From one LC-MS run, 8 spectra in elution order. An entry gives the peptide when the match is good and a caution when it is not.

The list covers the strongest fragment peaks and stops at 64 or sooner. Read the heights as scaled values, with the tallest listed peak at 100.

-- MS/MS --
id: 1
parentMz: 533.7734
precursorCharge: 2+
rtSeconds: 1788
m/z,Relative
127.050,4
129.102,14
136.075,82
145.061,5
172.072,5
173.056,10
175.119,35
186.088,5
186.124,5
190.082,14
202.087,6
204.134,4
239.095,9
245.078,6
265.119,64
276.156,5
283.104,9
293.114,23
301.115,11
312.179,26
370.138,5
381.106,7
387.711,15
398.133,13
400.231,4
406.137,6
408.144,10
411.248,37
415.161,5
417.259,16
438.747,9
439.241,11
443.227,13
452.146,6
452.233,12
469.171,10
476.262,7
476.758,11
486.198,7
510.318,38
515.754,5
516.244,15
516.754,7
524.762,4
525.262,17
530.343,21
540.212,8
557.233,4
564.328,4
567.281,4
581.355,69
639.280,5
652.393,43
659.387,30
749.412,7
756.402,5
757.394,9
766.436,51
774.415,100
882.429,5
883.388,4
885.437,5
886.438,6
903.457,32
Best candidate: N[+0.9840]GQNAAVVHR
Confidence: almost certain, 98%
Mods: deamidation on N1
Calculated mass: 1065.5316 Da
Peak identities: y1 = 175.119, y2 = 312.179, y3 = 411.248, y4 = 510.318, y5 = 581.355, y6 = 652.393, y7 = 766.436, y9^2 = 476.262, b2 = 173.056, b3 = 301.115, b4 = 415.161, b5 = 486.198, b6 = 557.233, y5-NH3 = 564.328, y7-NH3 = 749.412, y8-NH3^2 = 439.241, b3-H2O = 283.104, b4-NH3 = 398.133, b5-NH3 = 469.171, b6-NH3 = 540.212, b7-NH3 = 639.280, a2 = 145.061, parent-NH3^2 = 525.262, GQ internal = 186.088

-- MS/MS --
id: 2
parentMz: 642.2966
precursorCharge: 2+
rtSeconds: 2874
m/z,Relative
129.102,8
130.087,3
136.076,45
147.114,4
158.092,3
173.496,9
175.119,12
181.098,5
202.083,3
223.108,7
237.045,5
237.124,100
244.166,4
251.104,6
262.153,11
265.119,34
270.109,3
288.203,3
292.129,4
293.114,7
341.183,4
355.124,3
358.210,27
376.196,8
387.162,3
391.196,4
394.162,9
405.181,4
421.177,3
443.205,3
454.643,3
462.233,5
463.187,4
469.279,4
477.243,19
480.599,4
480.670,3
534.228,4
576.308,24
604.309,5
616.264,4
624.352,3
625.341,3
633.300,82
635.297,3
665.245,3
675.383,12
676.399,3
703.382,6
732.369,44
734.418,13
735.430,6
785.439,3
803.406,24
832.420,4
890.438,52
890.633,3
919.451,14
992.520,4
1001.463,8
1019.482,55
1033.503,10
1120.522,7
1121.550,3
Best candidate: YSNS[+27.9949]EVVTGSGR
Confidence: less likely, 35%
Peak identities: y1 = 175.119, y4 = 376.196, y5 = 477.243, y6 = 576.308, y7 = 675.383, y9 = 919.451, y10 = 1033.503, y11 = 1120.522, b2 = 251.104, y1-NH3 = 158.092, a2 = 223.108, parent-H2O^2 = 633.300, GSG internal = 202.083, imm(Y) = 136.076

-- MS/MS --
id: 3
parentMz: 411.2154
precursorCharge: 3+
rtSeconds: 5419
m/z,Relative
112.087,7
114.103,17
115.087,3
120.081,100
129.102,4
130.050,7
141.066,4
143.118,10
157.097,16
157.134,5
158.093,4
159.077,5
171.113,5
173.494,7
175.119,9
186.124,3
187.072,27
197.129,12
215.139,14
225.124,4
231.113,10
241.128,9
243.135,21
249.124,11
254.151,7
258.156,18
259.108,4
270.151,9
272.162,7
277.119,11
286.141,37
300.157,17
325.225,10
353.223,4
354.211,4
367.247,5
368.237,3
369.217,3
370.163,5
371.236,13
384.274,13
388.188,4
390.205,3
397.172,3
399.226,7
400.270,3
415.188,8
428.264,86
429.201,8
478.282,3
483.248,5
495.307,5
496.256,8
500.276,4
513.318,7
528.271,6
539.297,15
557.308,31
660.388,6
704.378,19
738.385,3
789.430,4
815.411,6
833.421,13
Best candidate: K[+27.9949]ELEHYKEK
Confidence: more likely than not, 65%
Also possible: [+27.9949]-KELEHYKEK - less likely, 20%
The site of the modification is ambiguous.
Peak identities (best match): y5 = 704.378, y6 = 833.421, b2 = 286.141, b3 = 399.226, b4 = 528.271, y6-H2O = 815.411, a1 = 129.102, a3 = 371.236, a4 = 500.276

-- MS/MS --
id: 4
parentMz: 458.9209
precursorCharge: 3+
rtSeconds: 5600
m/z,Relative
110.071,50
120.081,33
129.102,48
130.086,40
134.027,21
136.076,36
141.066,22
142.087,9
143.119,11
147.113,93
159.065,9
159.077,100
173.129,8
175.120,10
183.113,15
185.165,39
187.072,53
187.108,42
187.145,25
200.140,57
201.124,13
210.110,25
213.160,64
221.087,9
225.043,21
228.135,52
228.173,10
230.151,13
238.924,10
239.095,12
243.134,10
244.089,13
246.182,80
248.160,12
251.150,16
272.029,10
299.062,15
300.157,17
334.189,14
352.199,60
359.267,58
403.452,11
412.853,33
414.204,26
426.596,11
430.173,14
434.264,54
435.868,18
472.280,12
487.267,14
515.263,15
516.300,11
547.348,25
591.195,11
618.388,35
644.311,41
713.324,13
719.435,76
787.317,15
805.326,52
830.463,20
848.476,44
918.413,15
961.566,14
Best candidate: DALNIETAIK[+58.0055]TK
Confidence: more likely than not, 75%
Peak identities: y1 = 147.113, y2 = 248.160, y3 = 434.264, y4 = 547.348, y5 = 618.388, y6 = 719.435, y7 = 848.476, y8 = 961.566, b2 = 187.072, b3 = 300.157, b4 = 414.204, y1-H2O = 129.102, y1-NH3 = 130.086, y2-H2O = 230.151, y7-H2O = 830.463, y8-H2O^2 = 472.280, a2 = 159.077

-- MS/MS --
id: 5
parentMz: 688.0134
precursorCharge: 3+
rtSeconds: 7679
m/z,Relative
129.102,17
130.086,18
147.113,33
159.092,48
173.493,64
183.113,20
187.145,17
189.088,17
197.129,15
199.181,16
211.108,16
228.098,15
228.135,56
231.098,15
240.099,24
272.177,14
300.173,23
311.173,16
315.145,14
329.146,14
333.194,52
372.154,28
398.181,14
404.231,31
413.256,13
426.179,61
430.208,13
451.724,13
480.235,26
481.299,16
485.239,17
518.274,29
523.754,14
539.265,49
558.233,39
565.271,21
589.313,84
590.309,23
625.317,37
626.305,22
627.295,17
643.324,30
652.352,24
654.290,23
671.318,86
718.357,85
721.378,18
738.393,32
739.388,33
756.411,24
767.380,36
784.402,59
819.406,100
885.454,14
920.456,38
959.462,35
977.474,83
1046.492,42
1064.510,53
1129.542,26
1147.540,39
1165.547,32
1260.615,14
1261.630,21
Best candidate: no confident match

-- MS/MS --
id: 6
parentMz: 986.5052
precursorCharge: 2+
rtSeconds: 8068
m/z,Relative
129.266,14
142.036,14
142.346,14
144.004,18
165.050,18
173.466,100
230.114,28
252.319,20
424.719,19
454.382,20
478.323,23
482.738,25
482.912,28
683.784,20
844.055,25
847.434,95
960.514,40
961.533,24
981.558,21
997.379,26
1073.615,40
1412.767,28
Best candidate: TQDASGPELILPAS[+27.9949]IEFR
Confidence: less likely, 35%
Peak identities: y7 = 847.434, y8 = 960.514, y9 = 1073.615, y12 = 1412.767, b2 = 230.114

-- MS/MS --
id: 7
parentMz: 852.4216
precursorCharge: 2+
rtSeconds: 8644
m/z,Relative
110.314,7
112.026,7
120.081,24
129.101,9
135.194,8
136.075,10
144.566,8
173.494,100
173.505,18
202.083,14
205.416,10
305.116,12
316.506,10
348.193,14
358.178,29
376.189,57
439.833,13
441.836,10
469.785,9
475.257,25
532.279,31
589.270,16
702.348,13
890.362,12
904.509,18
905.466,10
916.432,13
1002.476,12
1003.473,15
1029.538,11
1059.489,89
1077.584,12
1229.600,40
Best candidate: [+27.9949]-FSLVGIGGQDLNEGNR
Confidence: less likely, 35%
Peak identities: y5 = 589.270, y6 = 702.348, y10 = 1059.489, b3 = 376.189, b4 = 475.257, b5 = 532.279, b10 = 1002.476, b12 = 1229.600, b3-H2O = 358.178, a3 = 348.193, imm(F) = 120.081, b10 M+1 = 1003.473

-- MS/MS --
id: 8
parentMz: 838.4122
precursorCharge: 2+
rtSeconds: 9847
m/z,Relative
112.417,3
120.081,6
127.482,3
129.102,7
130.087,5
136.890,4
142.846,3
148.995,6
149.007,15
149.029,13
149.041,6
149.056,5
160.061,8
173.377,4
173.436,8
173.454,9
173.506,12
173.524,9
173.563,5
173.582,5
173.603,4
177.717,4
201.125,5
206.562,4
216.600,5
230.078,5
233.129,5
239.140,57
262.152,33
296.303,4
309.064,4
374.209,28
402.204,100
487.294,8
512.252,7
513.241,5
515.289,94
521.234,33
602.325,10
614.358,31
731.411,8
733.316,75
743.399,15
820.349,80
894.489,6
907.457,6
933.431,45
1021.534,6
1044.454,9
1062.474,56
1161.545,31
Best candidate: [+27.9949]-LPYLVELSPDGSDSR
Confidence: highly likely, 90%
Mods: formylation on the N-terminus
Calculated mass: 1674.8101 Da
Peak identities: y2 = 262.152, y5 = 521.234, y7 = 733.316, y8 = 820.349, y9 = 933.431, y10 = 1062.474, y11 = 1161.545, b2 = 239.140, b3 = 402.204, b4 = 515.289, b5 = 614.358, b6 = 743.399, a3 = 374.209, a4 = 487.294, LS internal = 201.125, PYLVE internal = 602.325

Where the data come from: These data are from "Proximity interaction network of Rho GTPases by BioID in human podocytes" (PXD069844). Material from Homo sapiens was analysed. Experimental condition: material: immortalized podocytes, streptavidin pulldown; treatment: BioID bait Rac1; genotype: nucleotide-free mutant. Protein cleavage by trypsin. Recorded on Orbitrap Fusion.